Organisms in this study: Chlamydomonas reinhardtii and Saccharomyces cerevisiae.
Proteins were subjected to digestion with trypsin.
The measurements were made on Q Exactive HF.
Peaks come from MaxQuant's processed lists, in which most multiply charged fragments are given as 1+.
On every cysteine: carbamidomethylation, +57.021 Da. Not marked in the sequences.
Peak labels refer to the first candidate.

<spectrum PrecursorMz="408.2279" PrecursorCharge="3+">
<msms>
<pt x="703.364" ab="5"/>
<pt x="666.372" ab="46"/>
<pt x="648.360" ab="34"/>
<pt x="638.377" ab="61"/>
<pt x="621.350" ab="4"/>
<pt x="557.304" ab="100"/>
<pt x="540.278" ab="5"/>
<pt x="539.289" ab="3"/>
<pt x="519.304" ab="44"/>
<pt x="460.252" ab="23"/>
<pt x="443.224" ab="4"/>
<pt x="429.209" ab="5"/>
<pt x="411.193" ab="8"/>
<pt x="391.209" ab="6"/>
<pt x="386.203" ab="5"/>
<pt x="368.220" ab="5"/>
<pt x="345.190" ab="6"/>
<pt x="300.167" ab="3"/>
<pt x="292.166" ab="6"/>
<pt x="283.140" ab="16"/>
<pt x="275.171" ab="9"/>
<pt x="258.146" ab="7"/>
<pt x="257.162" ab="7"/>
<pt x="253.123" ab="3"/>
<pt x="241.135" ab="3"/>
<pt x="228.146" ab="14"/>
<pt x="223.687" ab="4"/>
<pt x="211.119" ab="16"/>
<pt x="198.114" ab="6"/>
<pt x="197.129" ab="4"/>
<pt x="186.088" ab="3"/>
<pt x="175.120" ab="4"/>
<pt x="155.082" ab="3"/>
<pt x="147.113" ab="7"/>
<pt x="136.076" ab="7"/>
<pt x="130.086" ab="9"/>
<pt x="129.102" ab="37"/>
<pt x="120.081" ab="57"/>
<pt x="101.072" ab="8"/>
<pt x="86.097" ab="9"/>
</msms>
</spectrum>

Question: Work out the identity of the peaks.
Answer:
imm. Q: 101.072
imm. F: 120.081
y1-H2O: 129.102
y1-NH3: 130.086
imm. Y: 136.076
y1: 147.113
internal-PG: 155.082
internal-GQ: 186.088
b2-NH3: 211.119
b2: 228.146
y2-H2O: 257.162
y2-NH3: 258.146
y2: 275.171
internal-PGQ: 283.140
internal-YK: 292.166
y3-NH3: 386.203
b3: 391.209
y4-NH3: 443.224
y4: 460.252
b4: 519.304
y5-NH3: 540.278
y5: 557.304
a5: 638.377
b5-H2O: 648.360
b5: 666.372

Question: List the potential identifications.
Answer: ARYKFPGQQK (prob. 0.99)

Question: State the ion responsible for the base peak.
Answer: Peak at m/z 557.304, assigned y5: the last 5 residues (PGQQK), charge 1+.